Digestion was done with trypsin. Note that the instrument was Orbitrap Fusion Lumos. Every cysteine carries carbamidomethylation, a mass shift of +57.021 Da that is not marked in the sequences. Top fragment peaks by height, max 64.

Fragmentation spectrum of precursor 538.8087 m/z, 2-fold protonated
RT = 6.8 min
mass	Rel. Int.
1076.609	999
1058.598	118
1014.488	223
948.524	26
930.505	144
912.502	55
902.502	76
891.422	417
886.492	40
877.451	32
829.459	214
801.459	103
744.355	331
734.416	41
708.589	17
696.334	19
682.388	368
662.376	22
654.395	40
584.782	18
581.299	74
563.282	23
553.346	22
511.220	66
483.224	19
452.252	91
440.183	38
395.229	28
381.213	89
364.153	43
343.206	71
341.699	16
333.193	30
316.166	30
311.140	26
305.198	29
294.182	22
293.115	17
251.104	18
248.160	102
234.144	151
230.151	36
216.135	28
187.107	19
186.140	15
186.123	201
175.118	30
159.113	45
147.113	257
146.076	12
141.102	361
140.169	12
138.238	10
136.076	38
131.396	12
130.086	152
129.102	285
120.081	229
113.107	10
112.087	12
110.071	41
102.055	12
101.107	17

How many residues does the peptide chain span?
It contains 9 residues.

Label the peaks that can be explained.
147.113 (y1 +K), 248.160 (y2 +T), 395.229 (y3 +F), 187.107 (b2 +SV), 343.206 (b3 +R), 553.346 (b5 +PL), 682.388 (b6 +E), 341.699 (b6²⁺), 829.459 (b7 +F), 930.505 (b8 +T), 129.102 (y1-H2O), 130.086 (y1-NH3), 230.151 (y2-H2O), 912.502 (b8-H2O), 159.113 (a2), 654.395 (a6), 801.459 (a7), 1076.609 (prec), 101.107 (imm(K)), 102.055 (imm(E)), 112.087 (imm(R-NH3)), 120.081 (imm(F))

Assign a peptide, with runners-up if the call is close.
SVRPLEFTK [very high, 99%]